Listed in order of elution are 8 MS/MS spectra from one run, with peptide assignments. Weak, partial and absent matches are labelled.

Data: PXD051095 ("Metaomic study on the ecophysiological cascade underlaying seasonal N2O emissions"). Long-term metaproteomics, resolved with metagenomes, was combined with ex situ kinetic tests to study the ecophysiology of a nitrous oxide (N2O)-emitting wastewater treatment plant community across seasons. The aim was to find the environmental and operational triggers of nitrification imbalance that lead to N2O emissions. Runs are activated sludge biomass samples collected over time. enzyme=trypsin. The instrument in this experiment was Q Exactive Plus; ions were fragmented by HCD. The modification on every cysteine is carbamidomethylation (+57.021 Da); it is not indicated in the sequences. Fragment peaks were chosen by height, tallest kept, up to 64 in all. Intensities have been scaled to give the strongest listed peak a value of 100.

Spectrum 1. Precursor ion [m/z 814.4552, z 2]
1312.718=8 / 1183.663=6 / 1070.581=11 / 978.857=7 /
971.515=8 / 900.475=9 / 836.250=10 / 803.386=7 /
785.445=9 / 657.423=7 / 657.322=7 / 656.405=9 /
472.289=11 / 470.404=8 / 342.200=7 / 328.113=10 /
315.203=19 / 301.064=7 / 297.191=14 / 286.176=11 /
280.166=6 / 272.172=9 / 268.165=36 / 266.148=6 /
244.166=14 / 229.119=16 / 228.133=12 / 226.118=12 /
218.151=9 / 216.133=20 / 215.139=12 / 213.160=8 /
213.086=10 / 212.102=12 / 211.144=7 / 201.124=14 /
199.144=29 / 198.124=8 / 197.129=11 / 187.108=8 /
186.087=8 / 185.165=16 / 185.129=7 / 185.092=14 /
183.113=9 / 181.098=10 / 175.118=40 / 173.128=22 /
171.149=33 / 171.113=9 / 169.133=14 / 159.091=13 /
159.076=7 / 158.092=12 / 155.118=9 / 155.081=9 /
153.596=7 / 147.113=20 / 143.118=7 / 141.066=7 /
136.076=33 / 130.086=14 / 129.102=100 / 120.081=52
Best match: SKVEIVADEIAPSLR via the M+1 peak
Match confidence: 99%
Could also be: none
Monoisotopic mass: 1625.8988 Da
Peaks accounted for:
1312.718=8 <y12> / 1183.663=6 <y11> / 1070.581=11 <y10> / 978.857=7 <?> /
971.515=8 <b9> / 900.475=9 <y8> / 836.250=10 <?> / 803.386=7 <?> /
785.445=9 <y7> / 657.423=7 <?> / 657.322=7 <?> / 656.405=9 <b6> /
472.289=11 <y4> / 470.404=8 <?> / 342.200=7 <internal-VEI> / 328.113=10 <?> /
315.203=19 <b3> / 301.064=7 <?> / 297.191=14 <b3-H2O> / 286.176=11 <?> /
280.166=6 <?> / 272.172=9 <?> / 268.165=36 <?> / 266.148=6 <?> /
244.166=14 <?> / 229.119=16 <?> / 228.133=12 <?> / 226.118=12 <?> /
218.151=9 <?> / 216.133=20 <b2> / 215.139=12 <?> / 213.160=8 <?> /
213.086=10 <?> / 212.102=12 <?> / 211.144=7 <?> / 201.124=14 <?> /
199.144=29 <?> / 198.124=8 <b2-H2O> / 197.129=11 <?> / 187.108=8 <?> /
186.087=8 <?> / 185.165=16 <?> / 185.129=7 <?> / 185.092=14 <?> /
183.113=9 <?> / 181.098=10 <?> / 175.118=40 <y1> / 173.128=22 <?> /
171.149=33 <?> / 171.113=9 <?> / 169.133=14 <?> / 159.091=13 <?> /
159.076=7 <?> / 158.092=12 <y1-NH3> / 155.118=9 <?> / 155.081=9 <?> /
153.596=7 <?> / 147.113=20 <?> / 143.118=7 <?> / 141.066=7 <?> /
136.076=33 <?> / 130.086=14 <?> / 129.102=100 <?> / 120.081=52 <?>

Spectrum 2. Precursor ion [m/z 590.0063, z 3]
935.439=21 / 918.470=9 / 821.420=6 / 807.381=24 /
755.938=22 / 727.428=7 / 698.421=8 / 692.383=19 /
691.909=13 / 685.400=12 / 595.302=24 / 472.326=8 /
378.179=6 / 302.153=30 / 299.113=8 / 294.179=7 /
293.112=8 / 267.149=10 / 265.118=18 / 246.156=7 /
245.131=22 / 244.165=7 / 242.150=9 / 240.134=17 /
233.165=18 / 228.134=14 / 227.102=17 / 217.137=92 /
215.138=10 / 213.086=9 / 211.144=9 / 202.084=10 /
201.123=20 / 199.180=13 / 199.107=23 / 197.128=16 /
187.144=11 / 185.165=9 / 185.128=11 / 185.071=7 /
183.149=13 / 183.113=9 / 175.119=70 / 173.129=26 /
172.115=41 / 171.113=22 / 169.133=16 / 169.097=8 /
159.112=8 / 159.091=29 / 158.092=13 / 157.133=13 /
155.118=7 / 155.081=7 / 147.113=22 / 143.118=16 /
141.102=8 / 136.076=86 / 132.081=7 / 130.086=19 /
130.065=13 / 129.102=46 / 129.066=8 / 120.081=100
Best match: GSLGAGGSLITRPEILAR
Match confidence: 90%
Could also be: none
Monoisotopic mass: 1767.0003 Da
Peaks accounted for:
935.439=21 <?> / 918.470=9 <?> / 821.420=6 <?> / 807.381=24 <?> /
755.938=22 <y15^2> / 727.428=7 <y14^2> / 698.421=8 <y6> / 692.383=19 <?> /
691.909=13 <y13^2> / 685.400=12 <?> / 595.302=24 <?> / 472.326=8 <y4> /
378.179=6 <?> / 302.153=30 <?> / 299.113=8 <?> / 294.179=7 <?> /
293.112=8 <?> / 267.149=10 <?> / 265.118=18 <?> / 246.156=7 <y2> /
245.131=22 <?> / 244.165=7 <?> / 242.150=9 <?> / 240.134=17 <b3-H2O> /
233.165=18 <?> / 228.134=14 <?> / 227.102=17 <?> / 217.137=92 <?> /
215.138=10 <?> / 213.086=9 <?> / 211.144=9 <?> / 202.084=10 <?> /
201.123=20 <?> / 199.180=13 <?> / 199.107=23 <?> / 197.128=16 <?> /
187.144=11 <?> / 185.165=9 <?> / 185.128=11 <?> / 185.071=7 <?> /
183.149=13 <?> / 183.113=9 <?> / 175.119=70 <y1> / 173.129=26 <?> /
172.115=41 <?> / 171.113=22 <?> / 169.133=16 <?> / 169.097=8 <?> /
159.112=8 <?> / 159.091=29 <?> / 158.092=13 <y1-NH3> / 157.133=13 <?> /
155.118=7 <?> / 155.081=7 <?> / 147.113=22 <?> / 143.118=16 <?> /
141.102=8 <?> / 136.076=86 <?> / 132.081=7 <?> / 130.086=19 <?> /
130.065=13 <?> / 129.102=46 <?> / 129.066=8 <?> / 120.081=100 <?>

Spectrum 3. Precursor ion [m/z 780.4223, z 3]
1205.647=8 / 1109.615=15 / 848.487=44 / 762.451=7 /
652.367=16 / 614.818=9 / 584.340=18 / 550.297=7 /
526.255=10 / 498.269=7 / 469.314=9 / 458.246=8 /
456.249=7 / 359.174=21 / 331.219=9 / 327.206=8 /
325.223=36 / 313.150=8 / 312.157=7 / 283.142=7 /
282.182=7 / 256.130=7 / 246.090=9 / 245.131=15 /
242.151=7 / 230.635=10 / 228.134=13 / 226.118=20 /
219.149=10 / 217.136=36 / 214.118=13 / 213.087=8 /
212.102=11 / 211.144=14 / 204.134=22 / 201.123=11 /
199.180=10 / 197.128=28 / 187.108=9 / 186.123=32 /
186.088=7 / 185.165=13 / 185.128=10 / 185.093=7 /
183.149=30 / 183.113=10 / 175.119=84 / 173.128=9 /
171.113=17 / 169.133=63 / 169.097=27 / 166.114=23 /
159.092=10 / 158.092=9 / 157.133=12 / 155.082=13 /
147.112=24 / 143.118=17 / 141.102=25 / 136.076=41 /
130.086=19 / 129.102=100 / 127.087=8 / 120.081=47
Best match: IMNVLGRPIDEAGPIATEERR via the M+2 peak
Match confidence: 90%
Could also be: none
Monoisotopic mass: 2336.2271 Da
Peaks accounted for:
1205.647=8 <?> / 1109.615=15 <b10> / 848.487=44 <?> / 762.451=7 <?> /
652.367=16 <?> / 614.818=9 <y11^2> / 584.340=18 <?> / 550.297=7 <y10^2> /
526.255=10 <internal-PIDEA> / 498.269=7 <?> / 469.314=9 <?> / 458.246=8 <b4> /
456.249=7 <?> / 359.174=21 <b3> / 331.219=9 <y2> / 327.206=8 <?> /
325.223=36 <?> / 313.150=8 <?> / 312.157=7 <?> / 283.142=7 <?> /
282.182=7 <internal-PIA> / 256.130=7 <?> / 246.090=9 <?> / 245.131=15 <b2> /
242.151=7 <?> / 230.635=10 <y3^2> / 228.134=13 <?> / 226.118=20 <internal-AGP> /
219.149=10 <?> / 217.136=36 <a2> / 214.118=13 <?> / 213.087=8 <?> /
212.102=11 <?> / 211.144=14 <?> / 204.134=22 <?> / 201.123=11 <?> /
199.180=10 <?> / 197.128=28 <?> / 187.108=9 <?> / 186.123=32 <?> /
186.088=7 <?> / 185.165=13 <?> / 185.128=10 <?> / 185.093=7 <?> /
183.149=30 <?> / 183.113=10 <?> / 175.119=84 <y1> / 173.128=9 <?> /
171.113=17 <?> / 169.133=63 <?> / 169.097=27 <?> / 166.114=23 <y2^2> /
159.092=10 <?> / 158.092=9 <y1-NH3> / 157.133=12 <?> / 155.082=13 <?> /
147.112=24 <?> / 143.118=17 <?> / 141.102=25 <?> / 136.076=41 <?> /
130.086=19 <?> / 129.102=100 <?> / 127.087=8 <?> / 120.081=47 <?>

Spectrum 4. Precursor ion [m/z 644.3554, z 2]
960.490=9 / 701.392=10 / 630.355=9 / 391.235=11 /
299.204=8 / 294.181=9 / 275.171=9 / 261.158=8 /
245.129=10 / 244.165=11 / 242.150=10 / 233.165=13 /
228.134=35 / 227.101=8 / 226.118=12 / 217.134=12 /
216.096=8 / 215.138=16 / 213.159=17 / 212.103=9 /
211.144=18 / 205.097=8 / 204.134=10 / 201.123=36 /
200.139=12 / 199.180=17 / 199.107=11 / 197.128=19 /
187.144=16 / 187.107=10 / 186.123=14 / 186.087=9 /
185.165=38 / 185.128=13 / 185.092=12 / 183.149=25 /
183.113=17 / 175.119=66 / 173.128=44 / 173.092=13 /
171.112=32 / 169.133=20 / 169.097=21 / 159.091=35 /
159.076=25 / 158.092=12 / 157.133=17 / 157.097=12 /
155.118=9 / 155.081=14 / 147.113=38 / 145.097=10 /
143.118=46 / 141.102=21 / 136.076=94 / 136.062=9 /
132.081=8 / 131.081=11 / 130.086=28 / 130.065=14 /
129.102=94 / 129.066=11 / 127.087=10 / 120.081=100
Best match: AVGVMQAALEAAR via the M+1 peak
Match confidence: 75%
Could also be: anything else, probability 25%
Peaks accounted for:
960.490=9 <y9> / 701.392=10 <y7> / 630.355=9 <y6> / 391.235=11 <?> /
299.204=8 <?> / 294.181=9 <?> / 275.171=9 <?> / 261.158=8 <?> /
245.129=10 <?> / 244.165=11 <?> / 242.150=10 <?> / 233.165=13 <?> /
228.134=35 <b3> / 227.101=8 <?> / 226.118=12 <?> / 217.134=12 <?> /
216.096=8 <?> / 215.138=16 <?> / 213.159=17 <?> / 212.103=9 <?> /
211.144=18 <?> / 205.097=8 <?> / 204.134=10 <?> / 201.123=36 <?> /
200.139=12 <a3> / 199.180=17 <?> / 199.107=11 <?> / 197.128=19 <?> /
187.144=16 <?> / 187.107=10 <?> / 186.123=14 <?> / 186.087=9 <?> /
185.165=38 <?> / 185.128=13 <?> / 185.092=12 <?> / 183.149=25 <?> /
183.113=17 <?> / 175.119=66 <y1> / 173.128=44 <?> / 173.092=13 <?> /
171.112=32 <b2> / 169.133=20 <?> / 169.097=21 <?> / 159.091=35 <?> /
159.076=25 <?> / 158.092=12 <y1-NH3> / 157.133=17 <?> / 157.097=12 <?> /
155.118=9 <?> / 155.081=14 <?> / 147.113=38 <?> / 145.097=10 <?> /
143.118=46 <a2> / 141.102=21 <?> / 136.076=94 <?> / 136.062=9 <?> /
132.081=8 <?> / 131.081=11 <?> / 130.086=28 <?> / 130.065=14 <?> /
129.102=94 <?> / 129.066=11 <?> / 127.087=10 <?> / 120.081=100 <?>

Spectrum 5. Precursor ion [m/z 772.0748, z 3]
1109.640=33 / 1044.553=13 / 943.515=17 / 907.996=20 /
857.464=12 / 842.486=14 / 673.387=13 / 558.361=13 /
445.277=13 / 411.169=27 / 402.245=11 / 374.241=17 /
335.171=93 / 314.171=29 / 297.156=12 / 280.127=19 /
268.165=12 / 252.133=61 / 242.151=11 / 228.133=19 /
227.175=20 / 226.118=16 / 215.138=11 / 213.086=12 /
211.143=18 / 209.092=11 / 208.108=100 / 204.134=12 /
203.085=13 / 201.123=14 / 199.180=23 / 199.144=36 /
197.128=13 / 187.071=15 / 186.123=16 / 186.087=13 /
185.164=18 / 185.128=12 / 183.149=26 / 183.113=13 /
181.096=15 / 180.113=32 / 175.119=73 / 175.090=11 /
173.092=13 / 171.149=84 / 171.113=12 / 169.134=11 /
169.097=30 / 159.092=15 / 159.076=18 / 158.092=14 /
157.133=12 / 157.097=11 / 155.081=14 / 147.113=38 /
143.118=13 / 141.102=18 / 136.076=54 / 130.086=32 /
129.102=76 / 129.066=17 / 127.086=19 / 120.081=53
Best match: QPAMATFEATRPAVAAQAVGVAR via the M+1 peak
Match confidence: 90%
Could also be: none
Monoisotopic mass: 2312.2059 Da
Peaks accounted for:
1109.640=33 <y12> / 1044.553=13 <y21^2> / 943.515=17 <y19^2> / 907.996=20 <y18^2> /
857.464=12 <y17^2> / 842.486=14 <y9> / 673.387=13 <?> / 558.361=13 <?> /
445.277=13 <?> / 411.169=27 <b4-NH3> / 402.245=11 <y4> / 374.241=17 <?> /
335.171=93 <?> / 314.171=29 <?> / 297.156=12 <b3> / 280.127=19 <b3-NH3> /
268.165=12 <internal-PAV> / 252.133=61 <?> / 242.151=11 <internal-AVA> / 228.133=19 <internal-AVG> /
227.175=20 <?> / 226.118=16 <b2> / 215.138=11 <?> / 213.086=12 <?> /
211.143=18 <?> / 209.092=11 <b2-NH3> / 208.108=100 <b2-H2O> / 204.134=12 <?> /
203.085=13 <?> / 201.123=14 <?> / 199.180=23 <?> / 199.144=36 <?> /
197.128=13 <?> / 187.071=15 <?> / 186.123=16 <?> / 186.087=13 <?> /
185.164=18 <?> / 185.128=12 <?> / 183.149=26 <?> / 183.113=13 <?> /
181.096=15 <?> / 180.113=32 <?> / 175.119=73 <y1> / 175.090=11 <?> /
173.092=13 <?> / 171.149=84 <?> / 171.113=12 <?> / 169.134=11 <?> /
169.097=30 <?> / 159.092=15 <?> / 159.076=18 <?> / 158.092=14 <y1-NH3> /
157.133=12 <?> / 157.097=11 <?> / 155.081=14 <?> / 147.113=38 <?> /
143.118=13 <?> / 141.102=18 <?> / 136.076=54 <?> / 130.086=32 <?> /
129.102=76 <?> / 129.066=17 <?> / 127.086=19 <?> / 120.081=53 <imm F>

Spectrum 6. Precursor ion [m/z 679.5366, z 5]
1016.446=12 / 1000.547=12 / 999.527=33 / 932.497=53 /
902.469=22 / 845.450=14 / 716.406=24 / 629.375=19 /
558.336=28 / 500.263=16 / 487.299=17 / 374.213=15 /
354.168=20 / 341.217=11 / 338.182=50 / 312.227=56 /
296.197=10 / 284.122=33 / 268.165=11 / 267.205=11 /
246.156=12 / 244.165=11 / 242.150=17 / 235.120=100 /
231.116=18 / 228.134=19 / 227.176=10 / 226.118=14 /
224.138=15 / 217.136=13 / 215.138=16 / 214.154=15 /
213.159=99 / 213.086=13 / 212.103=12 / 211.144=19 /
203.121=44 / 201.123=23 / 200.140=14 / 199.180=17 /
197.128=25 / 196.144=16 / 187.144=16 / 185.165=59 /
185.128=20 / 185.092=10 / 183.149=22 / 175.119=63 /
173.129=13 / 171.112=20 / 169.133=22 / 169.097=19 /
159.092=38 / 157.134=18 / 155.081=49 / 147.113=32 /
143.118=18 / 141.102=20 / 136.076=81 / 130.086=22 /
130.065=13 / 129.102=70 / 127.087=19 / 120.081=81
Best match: HPHNIDFHSVTGMHGGASDLLVAPGESAAIQAR via the M+1 peak
Match confidence: 85%
Could also be: anything else, probability 15%
Monoisotopic mass: 3391.6480 Da
Peaks accounted for:
1016.446=12 <?> / 1000.547=12 <?> / 999.527=33 <y10> / 932.497=53 <?> /
902.469=22 <y9> / 845.450=14 <y8> / 716.406=24 <y7> / 629.375=19 <y6> /
558.336=28 <y5> / 500.263=16 <y10^2> / 487.299=17 <y4> / 374.213=15 <y3> /
354.168=20 <b3-H2O> / 341.217=11 <?> / 338.182=50 <?> / 312.227=56 <?> /
296.197=10 <?> / 284.122=33 <internal-PGE> / 268.165=11 <internal-VAP> / 267.205=11 <?> /
246.156=12 <y2> / 244.165=11 <?> / 242.150=17 <?> / 235.120=100 <b2> /
231.116=18 <?> / 228.134=19 <?> / 227.176=10 <?> / 226.118=14 <internal-APG> /
224.138=15 <?> / 217.136=13 <?> / 215.138=16 <?> / 214.154=15 <?> /
213.159=99 <?> / 213.086=13 <?> / 212.103=12 <?> / 211.144=19 <?> /
203.121=44 <?> / 201.123=23 <?> / 200.140=14 <?> / 199.180=17 <?> /
197.128=25 <?> / 196.144=16 <?> / 187.144=16 <?> / 185.165=59 <?> /
185.128=20 <?> / 185.092=10 <?> / 183.149=22 <?> / 175.119=63 <y1> /
173.129=13 <?> / 171.112=20 <?> / 169.133=22 <?> / 169.097=19 <?> /
159.092=38 <?> / 157.134=18 <?> / 155.081=49 <?> / 147.113=32 <?> /
143.118=18 <?> / 141.102=20 <?> / 136.076=81 <?> / 130.086=22 <?> /
130.065=13 <?> / 129.102=70 <?> / 127.087=19 <?> / 120.081=81 <imm F>

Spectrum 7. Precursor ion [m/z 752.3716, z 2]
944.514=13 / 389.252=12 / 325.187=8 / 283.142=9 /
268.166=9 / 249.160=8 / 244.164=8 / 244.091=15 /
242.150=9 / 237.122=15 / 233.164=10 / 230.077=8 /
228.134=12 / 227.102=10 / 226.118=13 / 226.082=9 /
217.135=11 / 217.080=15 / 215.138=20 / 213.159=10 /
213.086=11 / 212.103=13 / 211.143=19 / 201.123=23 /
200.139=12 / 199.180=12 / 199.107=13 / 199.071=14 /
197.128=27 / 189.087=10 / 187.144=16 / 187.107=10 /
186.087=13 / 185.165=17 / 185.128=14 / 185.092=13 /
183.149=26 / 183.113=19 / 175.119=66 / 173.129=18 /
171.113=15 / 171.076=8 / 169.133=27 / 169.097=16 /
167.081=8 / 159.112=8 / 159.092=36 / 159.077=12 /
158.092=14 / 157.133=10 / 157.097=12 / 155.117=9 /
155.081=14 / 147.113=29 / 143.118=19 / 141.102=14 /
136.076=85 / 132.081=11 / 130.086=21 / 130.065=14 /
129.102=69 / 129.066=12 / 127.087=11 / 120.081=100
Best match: no peptide assigned

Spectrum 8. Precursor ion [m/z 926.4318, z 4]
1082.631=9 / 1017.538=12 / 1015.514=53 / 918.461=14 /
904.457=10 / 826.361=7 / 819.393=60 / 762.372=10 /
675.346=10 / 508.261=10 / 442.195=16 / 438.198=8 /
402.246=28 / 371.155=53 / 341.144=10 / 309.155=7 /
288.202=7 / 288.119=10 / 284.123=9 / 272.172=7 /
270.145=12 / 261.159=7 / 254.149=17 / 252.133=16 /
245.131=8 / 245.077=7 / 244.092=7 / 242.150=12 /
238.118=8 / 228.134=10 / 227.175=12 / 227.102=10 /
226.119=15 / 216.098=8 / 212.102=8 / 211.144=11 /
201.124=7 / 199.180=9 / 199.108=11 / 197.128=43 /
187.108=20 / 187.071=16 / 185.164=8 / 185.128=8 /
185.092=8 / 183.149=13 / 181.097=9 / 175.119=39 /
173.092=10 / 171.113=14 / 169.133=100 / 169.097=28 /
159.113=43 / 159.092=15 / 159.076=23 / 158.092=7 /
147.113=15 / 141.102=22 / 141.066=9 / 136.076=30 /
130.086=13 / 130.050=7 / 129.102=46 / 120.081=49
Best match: SVADGETGHAFGHFDFLAPTGDPATGEPVGSSADNLR via the M+3 peak
Match confidence: 90%
Could also be: none
Monoisotopic mass: 3698.6873 Da
Peaks accounted for:
1082.631=9 <?> / 1017.538=12 <?> / 1015.514=53 <y10> / 918.461=14 <y9> /
904.457=10 <?> / 826.361=7 <?> / 819.393=60 <y8> / 762.372=10 <y7> /
675.346=10 <y6> / 508.261=10 <y10^2> / 442.195=16 <?> / 438.198=8 <?> /
402.246=28 <y3> / 371.155=53 <internal-PTGD> / 341.144=10 <internal-GDPA> / 309.155=7 <?> /
288.202=7 <y2> / 288.119=10 <internal-GET> / 284.123=9 <internal-DPA> / 272.172=7 <?> /
270.145=12 <internal-APT> / 261.159=7 <?> / 254.149=17 <internal-PVG> / 252.133=16 <internal-APT-H2O> /
245.131=8 <?> / 245.077=7 <?> / 244.092=7 <internal-ADG> / 242.150=12 <?> /
238.118=8 <?> / 228.134=10 <?> / 227.175=12 <?> / 227.102=10 <?> /
226.119=15 <?> / 216.098=8 <?> / 212.102=8 <?> / 211.144=11 <?> /
201.124=7 <?> / 199.180=9 <?> / 199.108=11 <?> / 197.128=43 <?> /
187.108=20 <b2> / 187.071=16 <?> / 185.164=8 <?> / 185.128=8 <?> /
185.092=8 <?> / 183.149=13 <?> / 181.097=9 <?> / 175.119=39 <y1> /
173.092=10 <?> / 171.113=14 <?> / 169.133=100 <?> / 169.097=28 <b2-H2O> /
159.113=43 <a2> / 159.092=15 <?> / 159.076=23 <?> / 158.092=7 <y1-NH3> /
147.113=15 <?> / 141.102=22 <?> / 141.066=9 <?> / 136.076=30 <?> /
130.086=13 <?> / 130.050=7 <?> / 129.102=46 <?> / 120.081=49 <imm F>